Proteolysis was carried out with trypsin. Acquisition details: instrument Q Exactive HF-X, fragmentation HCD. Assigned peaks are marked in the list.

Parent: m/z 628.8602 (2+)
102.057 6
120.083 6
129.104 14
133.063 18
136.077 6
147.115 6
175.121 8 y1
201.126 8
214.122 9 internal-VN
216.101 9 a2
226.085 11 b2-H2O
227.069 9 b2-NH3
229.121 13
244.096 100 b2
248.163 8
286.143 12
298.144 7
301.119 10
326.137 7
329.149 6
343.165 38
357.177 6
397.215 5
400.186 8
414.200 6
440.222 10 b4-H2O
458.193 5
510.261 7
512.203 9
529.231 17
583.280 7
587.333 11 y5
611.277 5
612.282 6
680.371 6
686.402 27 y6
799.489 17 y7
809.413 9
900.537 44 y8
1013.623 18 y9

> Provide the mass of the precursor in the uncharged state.
A neutral mass of 1255.706 Da follows from (m/z − 1.00728) × 2.

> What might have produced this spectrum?
DQITIVNNAIR 99%

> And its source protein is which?
DUF4479 and tRNA-binding domain-containing protein (KII88_01040, A0AB35FX20, Leuconostoc gelidum), residues 70 to 80; number of other genes with the same peptide: 1.